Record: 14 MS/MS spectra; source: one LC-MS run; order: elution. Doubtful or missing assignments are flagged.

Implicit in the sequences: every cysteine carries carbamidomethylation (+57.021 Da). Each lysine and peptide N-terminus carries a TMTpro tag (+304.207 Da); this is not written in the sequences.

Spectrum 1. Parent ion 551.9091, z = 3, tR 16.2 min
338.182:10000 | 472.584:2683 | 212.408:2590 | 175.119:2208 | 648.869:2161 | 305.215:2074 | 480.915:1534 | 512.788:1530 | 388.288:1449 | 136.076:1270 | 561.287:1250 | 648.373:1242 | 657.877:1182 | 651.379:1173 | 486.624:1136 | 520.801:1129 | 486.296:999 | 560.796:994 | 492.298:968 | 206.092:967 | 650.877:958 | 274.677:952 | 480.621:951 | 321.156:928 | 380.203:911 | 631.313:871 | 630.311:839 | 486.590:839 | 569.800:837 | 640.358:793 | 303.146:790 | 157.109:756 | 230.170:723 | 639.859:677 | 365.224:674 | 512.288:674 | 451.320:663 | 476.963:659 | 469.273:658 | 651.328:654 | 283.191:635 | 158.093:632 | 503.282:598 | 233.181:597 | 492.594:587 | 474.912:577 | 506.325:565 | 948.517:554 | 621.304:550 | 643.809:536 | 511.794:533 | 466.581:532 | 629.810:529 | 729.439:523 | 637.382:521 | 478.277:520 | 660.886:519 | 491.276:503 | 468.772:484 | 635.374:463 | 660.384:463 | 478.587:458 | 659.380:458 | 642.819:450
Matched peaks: 175.119 = y1 +R | 338.182 = y2 +Y | 274.677 = b2++ +SR | 635.374 = b3 +S | 157.109 = y1-H2O | 158.093 = y1-NH3 | 321.156 = y2-NH3 | 136.076 = immonium Y | 305.215 = cleaved tag
Sequence: SRSY[Phospho]S[Phospho]RDYR
Certainty: tentative
Next best: SRS[Phospho]YS[Phospho]RDYR (speculative); S[Phospho]RSYS[Phospho]RDYR (speculative); SRS[Phospho]Y[Phospho]SRDYR (speculative)
The site of the modification is ambiguous.

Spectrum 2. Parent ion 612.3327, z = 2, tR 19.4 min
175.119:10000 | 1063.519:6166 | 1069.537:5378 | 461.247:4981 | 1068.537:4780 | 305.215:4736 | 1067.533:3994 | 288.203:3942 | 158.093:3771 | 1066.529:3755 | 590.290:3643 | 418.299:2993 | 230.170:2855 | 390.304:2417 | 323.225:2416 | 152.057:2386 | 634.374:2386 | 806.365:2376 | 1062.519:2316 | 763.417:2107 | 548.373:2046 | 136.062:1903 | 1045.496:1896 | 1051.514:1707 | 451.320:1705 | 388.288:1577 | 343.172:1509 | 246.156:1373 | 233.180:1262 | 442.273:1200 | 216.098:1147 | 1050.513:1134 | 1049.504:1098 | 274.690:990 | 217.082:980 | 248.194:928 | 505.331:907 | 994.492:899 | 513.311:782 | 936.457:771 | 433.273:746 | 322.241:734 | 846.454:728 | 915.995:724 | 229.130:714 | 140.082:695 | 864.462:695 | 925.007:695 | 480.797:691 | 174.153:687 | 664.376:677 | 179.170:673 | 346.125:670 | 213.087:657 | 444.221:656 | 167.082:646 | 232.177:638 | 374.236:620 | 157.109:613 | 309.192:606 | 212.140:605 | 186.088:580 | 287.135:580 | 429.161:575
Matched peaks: 175.119 = y1 +R | 246.156 = y2 +A | 461.247 = y4 +TN | 590.290 = y5 +E | 806.365 = y7 +SE | 418.299 = b1 +I | 505.331 = b2 +S | 634.374 = b3 +E | 763.417 = b4 +E | 864.462 = b5 +T | 157.109 = y1-H2O | 158.093 = y1-NH3 | 229.130 = y2-NH3 | 343.172 = y3-NH3 | 444.221 = y4-NH3 | 287.135 = y5-NH3++ | 846.454 = b5-H2O | 390.304 = a1 | 346.125 = int SEE | 305.215 = cleaved tag
Sequence: ISEETNAR
Certainty: firm
Next best: n/a
Formula: C44[13C]7H87N13[15N]2O19 | Monoisotopic mass: 1222.6478 Da | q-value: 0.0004 | From protein: Structural maintenance of chromosomes protein 6 (Smc6, Q924W5) | Species: Mus musculus | Order not fixed by the main ion series: none

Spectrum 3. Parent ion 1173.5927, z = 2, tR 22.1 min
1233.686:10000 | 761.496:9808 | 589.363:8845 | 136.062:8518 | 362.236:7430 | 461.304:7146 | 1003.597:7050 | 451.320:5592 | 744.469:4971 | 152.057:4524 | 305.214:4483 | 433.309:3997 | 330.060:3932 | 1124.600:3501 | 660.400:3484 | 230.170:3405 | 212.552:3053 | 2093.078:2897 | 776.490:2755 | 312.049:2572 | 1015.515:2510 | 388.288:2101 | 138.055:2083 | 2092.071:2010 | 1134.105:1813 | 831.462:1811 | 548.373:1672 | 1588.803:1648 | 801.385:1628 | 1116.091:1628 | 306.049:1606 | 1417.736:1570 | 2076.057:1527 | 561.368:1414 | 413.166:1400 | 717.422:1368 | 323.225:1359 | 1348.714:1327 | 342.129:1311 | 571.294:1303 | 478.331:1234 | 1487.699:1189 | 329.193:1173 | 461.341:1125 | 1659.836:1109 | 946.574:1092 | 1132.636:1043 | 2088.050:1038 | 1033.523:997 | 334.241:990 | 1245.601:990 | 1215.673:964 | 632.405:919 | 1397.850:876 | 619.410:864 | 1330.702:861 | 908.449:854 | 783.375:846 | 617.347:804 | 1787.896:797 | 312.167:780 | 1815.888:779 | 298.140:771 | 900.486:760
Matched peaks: 451.320 = y1 +K | 761.496 = y4 +PGR | 946.574 = y6 +GQ | 1003.597 = y7 +G | 1132.636 = y8 +E | 1233.686 = y9 +T | 617.347 = y9++ | 1348.714 = y10 +D | 362.236 = b1 +G | 461.304 = b2 +V | 589.363 = b3 +Q | 660.400 = b4 +A | 717.422 = b5 +G | 831.462 = b6 +N | 744.469 = y4-NH3 | 1215.673 = y9-H2O | 1330.702 = y10-H2O | 1417.736 = y11-H3PO4 | 1588.803 = y13-H3PO4 | 1659.836 = y14-H3PO4 | 1787.896 = y15-H3PO4 | 900.486 = b7-H3PO4 | 1015.515 = b8-H3PO4 | 1245.601 = b10-H3PO4 | 1487.699 = b13-H3PO4 | 334.241 = a1 | 433.309 = a2 | 561.368 = a3 | 632.405 = a4 | 1124.600 = precursor-H3PO4++ | 305.214 = cleaved tag
Sequence: GVQAGNS[Phospho]DTEGGQPGRK
Certainty: firm
Next best: n/a
Formula: C81[13C]14H159N26[15N]4O36P | Monoisotopic mass: 2345.1622 Da | From protein: Apoptotic chromatin condensation inducer in the nucleus (Acin1, Q9JIX8) | Species: Mus musculus | Order not fixed by the main ion series: G12-Q13, P14-R16

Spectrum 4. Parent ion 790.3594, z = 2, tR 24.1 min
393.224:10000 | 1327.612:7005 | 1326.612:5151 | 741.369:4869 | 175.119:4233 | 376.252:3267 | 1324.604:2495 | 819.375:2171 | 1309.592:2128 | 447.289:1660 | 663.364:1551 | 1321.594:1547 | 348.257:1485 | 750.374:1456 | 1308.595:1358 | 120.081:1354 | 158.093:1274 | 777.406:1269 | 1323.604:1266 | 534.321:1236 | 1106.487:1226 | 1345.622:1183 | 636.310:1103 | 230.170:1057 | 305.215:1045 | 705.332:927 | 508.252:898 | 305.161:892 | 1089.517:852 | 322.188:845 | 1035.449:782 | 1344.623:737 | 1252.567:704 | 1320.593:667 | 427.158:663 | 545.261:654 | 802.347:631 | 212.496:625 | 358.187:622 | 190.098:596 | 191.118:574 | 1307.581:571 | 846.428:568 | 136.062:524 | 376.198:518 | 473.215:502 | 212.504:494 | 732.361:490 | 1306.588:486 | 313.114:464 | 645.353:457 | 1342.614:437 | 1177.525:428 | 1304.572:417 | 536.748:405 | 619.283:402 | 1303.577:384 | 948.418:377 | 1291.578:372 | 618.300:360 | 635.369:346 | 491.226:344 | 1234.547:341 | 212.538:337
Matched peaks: 175.119 = y1 +R | 322.188 = y2 +F | 393.224 = y3 +A | 508.252 = y4 +D | 636.310 = y5 +Q | 376.252 = b1 +A | 447.289 = b2 +A | 534.321 = b3 +S | 663.364 = b4 +E | 777.406 = b5 +N | 158.093 = y1-NH3 | 305.161 = y2-NH3 | 376.198 = y3-NH3 | 491.226 = y4-NH3 | 618.300 = y5-H2O | 619.283 = y5-NH3 | 705.332 = y6-H3PO4 | 819.375 = y7-H3PO4 | 948.418 = y8-H3PO4 | 1035.449 = y9-H3PO4 | 1106.487 = y10-H3PO4 | 645.353 = b4-H2O | 846.428 = b6-H3PO4 | 1089.517 = b8-H3PO4 | 348.257 = a1 | 635.369 = a4 | 741.369 = precursor-H3PO4++ | 120.081 = immonium F | 305.215 = cleaved tag
Sequence: AASENS[Phospho]QDAFR
Certainty: firm
Next best: n/a
Formula: C56[13C]7H100N17[15N]2O26P | Monoisotopic mass: 1578.7000 Da | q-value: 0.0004 | From protein: DNA-binding protein Ikaros (Ikzf1, Q03267) | Species: Mus musculus | Order not fixed by the main ion series: none

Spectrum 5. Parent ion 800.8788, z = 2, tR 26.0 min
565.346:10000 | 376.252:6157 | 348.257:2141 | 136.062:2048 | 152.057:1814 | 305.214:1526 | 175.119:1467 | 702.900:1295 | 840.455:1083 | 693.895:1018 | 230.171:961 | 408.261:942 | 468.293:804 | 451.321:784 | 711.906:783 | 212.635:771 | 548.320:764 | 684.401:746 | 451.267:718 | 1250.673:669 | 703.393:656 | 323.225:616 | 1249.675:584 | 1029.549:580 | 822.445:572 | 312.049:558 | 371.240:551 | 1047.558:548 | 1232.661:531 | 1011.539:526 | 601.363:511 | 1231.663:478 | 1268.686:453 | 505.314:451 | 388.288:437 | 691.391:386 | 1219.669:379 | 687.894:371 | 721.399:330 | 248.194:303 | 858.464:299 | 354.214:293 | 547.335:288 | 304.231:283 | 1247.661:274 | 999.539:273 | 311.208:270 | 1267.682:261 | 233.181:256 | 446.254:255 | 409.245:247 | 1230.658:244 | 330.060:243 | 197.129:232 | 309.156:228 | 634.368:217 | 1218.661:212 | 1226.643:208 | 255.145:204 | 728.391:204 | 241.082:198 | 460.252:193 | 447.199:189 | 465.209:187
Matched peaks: 175.119 = y1 +R | 371.240 = y3 +PV | 468.293 = y4 +P | 565.346 = y5 +P | 376.252 = b1 +A | 601.363 = b3 +PQ | 354.214 = y3-NH3 | 451.267 = y4-NH3 | 548.320 = y5-NH3 | 634.368 = y6-H3PO4 | 721.399 = y7-H3PO4 | 684.401 = b4-H3PO4 | 348.257 = a1 | 197.129 = int PV | 305.214 = cleaved tag
Sequence: APQT[Phospho]SS[Phospho]PPPVR
Certainty: good
Next best: n/a
Formula: C57[13C]7H108N16[15N]2O25P2 | Monoisotopic mass: 1599.7384 Da | From protein: Serine/arginine repetitive matrix protein 1 (Srrm1, Q52KI8) | Species: Mus musculus | Order not fixed by the main ion series: P2-Q3, T4-S6, P9-V10

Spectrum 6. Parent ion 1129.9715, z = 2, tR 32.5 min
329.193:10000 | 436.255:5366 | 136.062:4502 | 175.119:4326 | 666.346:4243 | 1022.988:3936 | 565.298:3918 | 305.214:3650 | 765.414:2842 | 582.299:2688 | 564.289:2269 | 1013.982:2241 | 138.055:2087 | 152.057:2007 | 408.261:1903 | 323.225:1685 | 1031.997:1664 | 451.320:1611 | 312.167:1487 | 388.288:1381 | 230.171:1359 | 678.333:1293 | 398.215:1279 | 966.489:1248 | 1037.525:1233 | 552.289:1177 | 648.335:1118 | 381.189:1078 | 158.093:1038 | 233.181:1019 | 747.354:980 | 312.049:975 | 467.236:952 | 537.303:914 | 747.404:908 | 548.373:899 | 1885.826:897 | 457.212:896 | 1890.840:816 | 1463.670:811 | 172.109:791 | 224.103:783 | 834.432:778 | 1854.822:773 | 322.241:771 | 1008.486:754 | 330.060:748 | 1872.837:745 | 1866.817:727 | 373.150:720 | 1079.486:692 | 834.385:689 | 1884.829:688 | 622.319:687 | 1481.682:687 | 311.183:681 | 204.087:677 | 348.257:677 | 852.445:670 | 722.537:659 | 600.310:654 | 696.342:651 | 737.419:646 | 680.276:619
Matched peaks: 175.119 = y1 +R | 329.193 = y3 +PG | 680.276 = y6 +PSS[Phospho] | 436.255 = b1 +M | 565.298 = b2 +E | 666.346 = b3 +T | 765.414 = b4 +V | 852.445 = b5 +S | 966.489 = b6 +N | 1037.525 = b7 +A | 158.093 = y1-NH3 | 311.183 = y3-H2O | 312.167 = y3-NH3 | 398.215 = y4-H3PO4 | 582.299 = y6-H3PO4 | 696.342 = y7-H3PO4 | 648.335 = b3-H2O | 747.404 = b4-H2O | 834.432 = b5-H2O | 1481.682 = b12-H3PO4 | 408.261 = a1 | 537.303 = a2 | 737.419 = a4 | 305.214 = cleaved tag
Sequence: METVSNASS[Phospho]SSNPSS[Phospho]PGR
Certainty: speculative
Next best: METVSNAS[Phospho]SSSNPSS[Phospho]PGR (speculative); METVSNASSSS[Phospho]NPSS[Phospho]PGR (speculative); METVSNASSS[Phospho]SNPSS[Phospho]PGR (speculative)
The site of the modification is ambiguous.
From protein: Sister chromatid cohesion protein PDS5 homolog B (Pds5b, Q4VA53) | Species: Mus musculus

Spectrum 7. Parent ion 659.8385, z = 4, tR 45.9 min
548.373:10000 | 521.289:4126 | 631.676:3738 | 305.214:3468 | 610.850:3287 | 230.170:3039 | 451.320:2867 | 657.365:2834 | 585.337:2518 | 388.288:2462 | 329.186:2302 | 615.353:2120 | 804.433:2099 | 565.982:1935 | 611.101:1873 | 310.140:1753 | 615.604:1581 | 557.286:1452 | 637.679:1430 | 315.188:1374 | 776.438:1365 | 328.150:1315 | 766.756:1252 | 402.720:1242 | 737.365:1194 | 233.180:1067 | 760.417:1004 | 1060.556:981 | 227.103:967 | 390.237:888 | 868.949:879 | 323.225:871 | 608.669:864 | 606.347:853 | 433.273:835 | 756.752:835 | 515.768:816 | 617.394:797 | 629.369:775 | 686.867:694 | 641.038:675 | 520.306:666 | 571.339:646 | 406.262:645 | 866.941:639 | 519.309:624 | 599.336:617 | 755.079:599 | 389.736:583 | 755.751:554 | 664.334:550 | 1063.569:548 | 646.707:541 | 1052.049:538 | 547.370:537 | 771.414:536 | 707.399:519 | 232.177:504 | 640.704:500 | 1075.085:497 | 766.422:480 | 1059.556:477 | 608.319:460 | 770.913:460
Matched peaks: 451.320 = y1 +K | 548.373 = y2 +P | 406.262 = b1 +T | 521.289 = b2 +D | 608.319 = b3 +S | 737.365 = b4 +E | 585.337 = b5++ +K | 707.399 = b7++ +PF | 617.394 = y3-H3PO4 | 776.438 = b8-H2O++ | 305.214 = cleaved tag
Sequence: TDSEKPFRGS[Phospho]QS[Phospho]PK
Certainty: firm
Next best: n/a
Formula: C90[13C]21H183N23[15N]6O39P2 | Monoisotopic mass: 2635.3230 Da | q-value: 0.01 | From protein: Thyroid hormone receptor-associated protein 3 (Thrap3, Q569Z6) | Species: Mus musculus | Order not fixed by the main ion series: P6-F7, R8-S12

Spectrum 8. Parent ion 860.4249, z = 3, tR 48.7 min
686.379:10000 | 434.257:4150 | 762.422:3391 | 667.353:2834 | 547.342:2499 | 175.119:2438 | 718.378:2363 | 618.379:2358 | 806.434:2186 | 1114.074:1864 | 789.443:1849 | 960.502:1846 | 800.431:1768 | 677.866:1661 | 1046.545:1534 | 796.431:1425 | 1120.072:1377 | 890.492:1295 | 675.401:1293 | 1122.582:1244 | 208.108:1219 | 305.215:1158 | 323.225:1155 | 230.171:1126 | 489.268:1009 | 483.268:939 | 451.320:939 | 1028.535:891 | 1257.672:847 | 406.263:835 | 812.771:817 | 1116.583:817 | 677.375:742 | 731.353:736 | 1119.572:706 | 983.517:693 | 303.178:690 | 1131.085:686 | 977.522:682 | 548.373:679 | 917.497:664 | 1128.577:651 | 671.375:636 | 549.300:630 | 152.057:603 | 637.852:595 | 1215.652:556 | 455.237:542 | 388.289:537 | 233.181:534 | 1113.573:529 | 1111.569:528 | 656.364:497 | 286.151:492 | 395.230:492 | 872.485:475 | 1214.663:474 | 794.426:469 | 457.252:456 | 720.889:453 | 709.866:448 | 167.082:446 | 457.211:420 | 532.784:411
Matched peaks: 175.119 = y1 +R | 303.178 = y2 +Q | 731.353 = y6 | 718.378 = y13++ | 434.257 = b1 +E | 547.342 = b2 +L | 618.379 = b3 +A | 675.401 = b4 +G | 789.443 = b5 +N | 890.492 = b6 +T | 977.522 = b7 +S | 286.151 = y2-NH3 | 483.268 = y4-CH4SO | 667.353 = y6-CH4SO | 686.379 = y13-CH4SO++ | 709.866 = y13-NH3++ | 872.485 = b6-H2O | 960.502 = b7-NH3 | 1046.545 = b8-H3PO4 | 406.263 = a1 | 395.230 = int PPLS | 549.300 = int PPLSPG | 305.215 = cleaved tag
Sequence: ELAGNTSS[Phospho]PPLSPGRPSPM[Oxidation]QR
Certainty: good
Next best: n/a
Formula: C99[13C]7H177N30[15N]2O38PS | Monoisotopic mass: 2578.2535 Da | From protein: BCL11 transcription factor A (Bcl11a, Q9QYE3) | Species: Mus musculus | Order not fixed by the main ion series: P9-R15, P16-M19

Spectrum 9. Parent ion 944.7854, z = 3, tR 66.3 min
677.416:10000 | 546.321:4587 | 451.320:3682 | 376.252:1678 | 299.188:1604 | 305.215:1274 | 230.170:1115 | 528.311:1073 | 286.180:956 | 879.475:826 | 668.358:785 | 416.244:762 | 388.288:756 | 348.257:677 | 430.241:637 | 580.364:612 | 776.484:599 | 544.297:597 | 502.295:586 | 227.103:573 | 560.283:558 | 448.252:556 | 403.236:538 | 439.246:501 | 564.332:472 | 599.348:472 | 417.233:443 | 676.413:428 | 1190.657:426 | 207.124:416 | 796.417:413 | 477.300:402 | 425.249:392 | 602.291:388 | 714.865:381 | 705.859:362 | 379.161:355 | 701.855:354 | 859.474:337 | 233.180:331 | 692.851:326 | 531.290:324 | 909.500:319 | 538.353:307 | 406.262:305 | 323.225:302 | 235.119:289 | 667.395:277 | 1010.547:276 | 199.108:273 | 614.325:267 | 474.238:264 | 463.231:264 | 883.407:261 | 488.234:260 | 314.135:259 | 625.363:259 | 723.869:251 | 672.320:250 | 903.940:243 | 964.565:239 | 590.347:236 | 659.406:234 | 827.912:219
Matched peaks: 451.320 = y1 +K | 580.364 = y2 +E | 677.416 = y3 +P | 776.484 = y4 +V | 964.565 = y6 +ST | 1190.657 = y8 +PE | 376.252 = b1 +A | 477.300 = b2 +T | 488.234 = b6++ | 602.291 = b8++ +LD | 659.406 = y3-H2O | 546.321 = b3-H3PO4 | 439.246 = b6-H3PO4++ | 672.320 = b10-H3PO4++ | 348.257 = a1 | 199.108 = int PE-CO | 207.124 = int PH-CO | 227.103 = int PE | 235.119 = int PH | 314.135 = int PES | 463.231 = int PHLD | 560.283 = int PPHLD | 305.215 = cleaved tag
Sequence: ATS[Phospho]PPHLDGT[Phospho]SNPESTVPEK
Certainty: fair
Next best: ATS[Phospho]PPHLDGTS[Phospho]NPESTVPEK (speculative)
The site of the modification is ambiguous.
From protein: Protein PML (Pml, Q60953) | Species: Mus musculus

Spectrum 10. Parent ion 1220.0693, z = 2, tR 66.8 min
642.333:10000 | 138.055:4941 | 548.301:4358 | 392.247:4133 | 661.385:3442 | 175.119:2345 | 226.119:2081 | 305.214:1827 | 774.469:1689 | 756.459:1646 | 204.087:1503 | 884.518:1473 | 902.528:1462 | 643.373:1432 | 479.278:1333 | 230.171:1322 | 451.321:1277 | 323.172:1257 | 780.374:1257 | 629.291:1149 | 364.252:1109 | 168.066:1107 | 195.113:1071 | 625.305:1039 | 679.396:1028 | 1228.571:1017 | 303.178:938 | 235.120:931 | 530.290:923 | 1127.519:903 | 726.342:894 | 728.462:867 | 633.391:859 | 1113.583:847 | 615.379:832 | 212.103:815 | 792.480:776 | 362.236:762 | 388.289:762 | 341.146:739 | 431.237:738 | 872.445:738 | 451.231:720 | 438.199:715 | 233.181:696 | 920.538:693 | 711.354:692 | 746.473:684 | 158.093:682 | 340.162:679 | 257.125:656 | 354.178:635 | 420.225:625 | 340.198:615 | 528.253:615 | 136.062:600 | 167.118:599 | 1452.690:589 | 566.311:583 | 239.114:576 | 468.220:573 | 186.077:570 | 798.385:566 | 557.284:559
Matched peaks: 175.119 = y1 +R | 303.178 = y2 +Q | 431.237 = y3 +Q | 642.333 = y5 +PN | 392.247 = b1 +S | 479.278 = b2 +S | 872.445 = b5 +S[Phospho]LI | 1113.583 = b7 +QL | 158.093 = y1-NH3 | 528.253 = y4-NH3 | 625.305 = y5-NH3 | 711.354 = y6-H3PO4 | 798.385 = y7-H3PO4 | 1127.519 = y10-H3PO4 | 1228.571 = y11-H3PO4 | 548.301 = b3-H3PO4 | 661.385 = b4-H3PO4 | 774.469 = b5-H3PO4 | 902.528 = b6-H3PO4 | 364.252 = a1 | 212.103 = int PN | 257.125 = int QQ | 340.162 = int PNQ | 468.220 = int PNQQ | 305.214 = cleaved tag
Sequence: SSS[Phospho]LIQLTSQNSS[Phospho]PNQQR
Certainty: fair
Next best: SSSLIQLT[Phospho]SQNSS[Phospho]PNQQR (speculative)
The site of the modification is ambiguous.
From protein: Cleavage and polyadenylation specificity factor subunit 4 (Cpsf4, E0CXT7) | Species: Mus musculus

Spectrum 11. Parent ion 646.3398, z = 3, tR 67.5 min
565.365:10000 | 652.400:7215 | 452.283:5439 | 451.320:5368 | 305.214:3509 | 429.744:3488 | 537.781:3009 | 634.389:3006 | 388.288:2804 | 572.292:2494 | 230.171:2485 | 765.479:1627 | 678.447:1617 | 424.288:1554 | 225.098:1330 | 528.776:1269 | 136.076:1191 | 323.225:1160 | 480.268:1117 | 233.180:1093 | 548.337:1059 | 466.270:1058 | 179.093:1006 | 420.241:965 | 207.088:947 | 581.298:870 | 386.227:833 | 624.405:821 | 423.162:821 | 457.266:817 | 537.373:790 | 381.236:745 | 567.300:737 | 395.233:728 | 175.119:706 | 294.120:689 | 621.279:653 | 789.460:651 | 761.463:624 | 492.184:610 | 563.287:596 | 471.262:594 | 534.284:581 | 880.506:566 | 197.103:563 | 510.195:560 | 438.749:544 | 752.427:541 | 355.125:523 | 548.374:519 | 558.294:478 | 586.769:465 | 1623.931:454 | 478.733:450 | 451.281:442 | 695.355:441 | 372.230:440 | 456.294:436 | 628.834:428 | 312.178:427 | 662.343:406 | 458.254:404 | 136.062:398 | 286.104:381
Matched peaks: 451.320 = y1 +K | 678.447 = y3 +LN | 765.479 = y4 +S | 880.506 = y5 +D | 452.283 = b1 +F | 565.365 = b2 +L | 652.400 = b3 +S | 789.460 = b4 +H | 395.233 = b4++ | 478.733 = b5++ +S[Phospho] | 586.769 = b7++ +TD | 548.337 = y2-NH3 | 634.389 = b3-H2O | 386.227 = b4-H2O++ | 429.744 = b5-H3PO4++ | 480.268 = b6-H3PO4++ | 537.781 = b7-H3PO4++ | 581.298 = b8-H3PO4++ | 621.279 = b8-H2O++ | 424.288 = a1 | 537.373 = a2 | 624.405 = a3 | 761.463 = a4 | 197.103 = int SH-CO | 207.088 = int SH-H2O | 225.098 = int SH | 305.214 = cleaved tag
Sequence: FLSHS[Phospho]TDSLNK
Certainty: good
Next best: n/a
Formula: C70[13C]14H136N17[15N]4O28P | Monoisotopic mass: 1935.9952 Da | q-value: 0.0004 | From protein: A-kinase anchor protein 13 (Akap13, E9Q394) | Species: Mus musculus | Order not fixed by the main ion series: L9-N10

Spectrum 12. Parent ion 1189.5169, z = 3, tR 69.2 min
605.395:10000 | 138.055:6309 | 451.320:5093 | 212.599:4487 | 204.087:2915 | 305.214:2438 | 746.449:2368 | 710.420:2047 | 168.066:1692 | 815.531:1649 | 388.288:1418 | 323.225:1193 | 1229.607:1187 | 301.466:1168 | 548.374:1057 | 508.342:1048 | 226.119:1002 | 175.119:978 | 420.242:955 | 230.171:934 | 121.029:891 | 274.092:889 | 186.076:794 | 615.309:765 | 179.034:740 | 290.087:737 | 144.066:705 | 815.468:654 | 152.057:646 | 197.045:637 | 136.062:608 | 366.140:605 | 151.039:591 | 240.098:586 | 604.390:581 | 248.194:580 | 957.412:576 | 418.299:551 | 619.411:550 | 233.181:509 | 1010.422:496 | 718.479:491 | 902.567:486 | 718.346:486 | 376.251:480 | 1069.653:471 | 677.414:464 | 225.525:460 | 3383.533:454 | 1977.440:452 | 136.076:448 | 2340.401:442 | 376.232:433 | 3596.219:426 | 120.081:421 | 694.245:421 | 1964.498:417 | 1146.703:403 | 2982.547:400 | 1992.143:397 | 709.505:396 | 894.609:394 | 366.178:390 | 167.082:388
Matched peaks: 451.320 = y1 +K | 508.342 = y2 +G | 605.395 = y3 +P | 718.479 = y4 +L | 815.531 = y5 +P | 902.567 = y6 +S | 746.449 = b4 | 815.468 = b5-H2O | 136.076 = immonium Y | 305.214 = cleaved tag
Sequence: GRLDSSEM[Oxidation]DHSENEDYT[Phospho]MS[Phospho]SPLPGK
Certainty: speculative
Next best: GRLDS[Phospho]S[Phospho]EMDHSENEDYTM[Oxidation]SSPLPGK (speculative); GRLDSSEMDHSENEDY[Phospho]TM[Oxidation]S[Phospho]SPLPGK (speculative); GRLDS[Phospho]SEMDHS[Phospho]ENEDYTM[Oxidation]SSPLPGK (speculative)
The site of the modification is ambiguous.

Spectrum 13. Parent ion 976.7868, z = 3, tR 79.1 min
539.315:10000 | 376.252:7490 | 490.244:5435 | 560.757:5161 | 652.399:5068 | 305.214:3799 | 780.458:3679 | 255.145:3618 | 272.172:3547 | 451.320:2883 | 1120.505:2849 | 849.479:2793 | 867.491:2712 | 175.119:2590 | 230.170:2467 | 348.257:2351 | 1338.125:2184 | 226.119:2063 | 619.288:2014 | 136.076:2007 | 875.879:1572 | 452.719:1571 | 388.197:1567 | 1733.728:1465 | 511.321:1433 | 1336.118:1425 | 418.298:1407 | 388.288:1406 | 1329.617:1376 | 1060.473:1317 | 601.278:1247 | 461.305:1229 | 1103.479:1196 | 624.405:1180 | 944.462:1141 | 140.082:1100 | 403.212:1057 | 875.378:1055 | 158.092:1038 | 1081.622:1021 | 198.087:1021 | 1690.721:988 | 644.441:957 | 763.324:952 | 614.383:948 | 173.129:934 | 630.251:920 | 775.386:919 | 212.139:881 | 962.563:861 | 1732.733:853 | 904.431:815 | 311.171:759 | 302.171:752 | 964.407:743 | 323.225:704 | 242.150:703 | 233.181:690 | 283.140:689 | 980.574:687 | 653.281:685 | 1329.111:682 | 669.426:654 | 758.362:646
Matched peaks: 175.119 = y1 +R | 272.172 = y2 +P | 403.212 = y3 +M | 490.244 = y4 +S | 619.288 = y5 +E | 775.386 = y6 +R | 388.197 = y6++ | 904.431 = y7 +E | 452.719 = y7++ | 1120.505 = y9 +SE | 560.757 = y9++ | 376.252 = b1 +A | 539.315 = b2 +Y | 652.399 = b3 +L | 780.458 = b4 +Q | 867.491 = b5 +S | 980.574 = b6 +I | 1081.622 = b7 +T | 158.092 = y1-NH3 | 255.145 = y2-NH3 | 601.278 = y5-H2O | 758.362 = y6-NH3 | 1103.479 = y9-NH3 | 875.378 = y15-H3PO4++ | 849.479 = b5-H2O | 962.563 = b6-H2O | 348.257 = a1 | 511.321 = a2 | 624.405 = a3 | 226.119 = int PQ | 242.150 = int LQ | 283.140 = int PQG | 302.171 = int SIT | 136.076 = immonium Y | 305.214 = cleaved tag | 875.879 = y15-H3PO4++ isotope
Sequence: AYLQSITPQGYS[Phospho]DSEERESMPR
Certainty: good
Next best: n/a
Formula: C115[13C]7H192N31[15N]2O46PS | Monoisotopic mass: 2927.3333 Da | From protein: Zinc finger E-box-binding homeobox 2 (Zeb2, Q9R0G7) | Species: Mus musculus | Order not fixed by the main ion series: P8-D13, S14-E15

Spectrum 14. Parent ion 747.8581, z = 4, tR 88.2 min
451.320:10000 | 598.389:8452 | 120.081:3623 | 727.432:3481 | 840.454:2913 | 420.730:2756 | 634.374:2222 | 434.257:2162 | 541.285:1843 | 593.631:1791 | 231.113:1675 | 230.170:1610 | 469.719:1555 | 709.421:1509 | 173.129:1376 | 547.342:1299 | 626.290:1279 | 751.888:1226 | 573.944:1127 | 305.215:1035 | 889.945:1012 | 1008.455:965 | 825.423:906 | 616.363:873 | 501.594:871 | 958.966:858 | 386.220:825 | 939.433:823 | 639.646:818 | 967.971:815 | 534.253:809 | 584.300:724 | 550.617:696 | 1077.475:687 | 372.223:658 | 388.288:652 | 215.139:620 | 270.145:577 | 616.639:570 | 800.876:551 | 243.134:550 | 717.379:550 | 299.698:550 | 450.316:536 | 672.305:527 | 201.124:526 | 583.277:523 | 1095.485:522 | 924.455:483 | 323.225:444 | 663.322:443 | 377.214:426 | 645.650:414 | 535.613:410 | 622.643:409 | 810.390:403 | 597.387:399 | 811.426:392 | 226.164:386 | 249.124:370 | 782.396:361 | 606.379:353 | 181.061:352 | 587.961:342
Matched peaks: 451.320 = y1 +K | 226.164 = y1++ | 598.389 = y2 +F | 299.698 = y2++ | 727.432 = y3 +E | 434.257 = b1 +E | 547.342 = b2 +L | 634.374 = b3 +S | 386.220 = b4++ +H | 469.719 = b5++ +S[Phospho] | 709.421 = y3-H2O | 616.363 = b3-H2O | 377.214 = b4-H2O++ | 840.454 = b5-H3PO4 | 420.730 = b5-H3PO4++ | 717.379 = b10-H3PO4++ | 800.876 = b11-H3PO4++ | 606.379 = a3 | 173.129 = int LS-CO | 201.124 = int LS | 215.139 = int LE-CO | 243.134 = int LE | 120.081 = immonium F | 305.215 = cleaved tag
Sequence: ELSHS[Phospho]PPRENS[Phospho]FESSLEFK
Certainty: good
Next best: ELSHS[Phospho]PPRENSFES[Phospho]SLEFK (speculative); ELSHS[Phospho]PPRENSFESS[Phospho]LEFK (speculative)
The site of the modification is ambiguous.
Formula: C113[13C]14H198N28[15N]4O46P2 | Monoisotopic mass: 2987.3964 Da | From protein: Serine/arginine repetitive matrix protein 2 (Srrm2, Q8BTI8) | Species: Mus musculus | Order not fixed by the main ion series: P6-L16

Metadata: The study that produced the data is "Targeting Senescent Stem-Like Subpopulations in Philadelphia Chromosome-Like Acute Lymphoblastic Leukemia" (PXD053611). The sample material stems from Mus musculus. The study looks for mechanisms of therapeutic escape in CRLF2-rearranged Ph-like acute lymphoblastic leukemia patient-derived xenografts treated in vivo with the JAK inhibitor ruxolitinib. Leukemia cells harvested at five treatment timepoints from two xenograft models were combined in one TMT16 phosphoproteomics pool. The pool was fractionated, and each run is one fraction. The digest was prepared with trypsin. Mass spectrometer Q Exactive HF, fragmentation HCD.